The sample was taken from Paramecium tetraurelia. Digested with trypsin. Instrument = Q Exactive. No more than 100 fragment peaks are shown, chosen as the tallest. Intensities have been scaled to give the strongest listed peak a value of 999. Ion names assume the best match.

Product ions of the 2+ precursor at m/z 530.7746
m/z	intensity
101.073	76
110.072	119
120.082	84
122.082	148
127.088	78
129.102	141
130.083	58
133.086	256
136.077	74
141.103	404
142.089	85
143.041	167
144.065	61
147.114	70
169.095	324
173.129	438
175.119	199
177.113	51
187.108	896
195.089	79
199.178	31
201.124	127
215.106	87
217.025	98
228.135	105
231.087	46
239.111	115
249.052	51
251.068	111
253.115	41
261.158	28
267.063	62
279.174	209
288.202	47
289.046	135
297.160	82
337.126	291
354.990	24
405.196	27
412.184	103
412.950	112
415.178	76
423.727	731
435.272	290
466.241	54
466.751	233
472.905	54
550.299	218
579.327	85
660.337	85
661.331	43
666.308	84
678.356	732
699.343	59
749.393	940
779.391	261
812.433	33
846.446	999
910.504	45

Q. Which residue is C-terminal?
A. Arginine, i.e. R.

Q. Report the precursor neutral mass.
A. Evaluating 2 × (m/z − 1.00728) gives 1059.535 Da.

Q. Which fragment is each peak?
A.
- immonium F, 120.082
- y1, 175.119
- a2, 187.108
- b2, 215.106
- int(FI), 261.158
- y2, 288.202
- int(PAQD), 412.184
- y7(2+), 423.727
- y3, 435.272
- y4, 550.299
- y5-NH3, 661.331
- y5, 678.356
- y6, 749.393
- y7, 846.446

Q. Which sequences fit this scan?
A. DVPAQDFIR [confident]

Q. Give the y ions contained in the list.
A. y1, y2, y3, y4, y5, y6 and y7.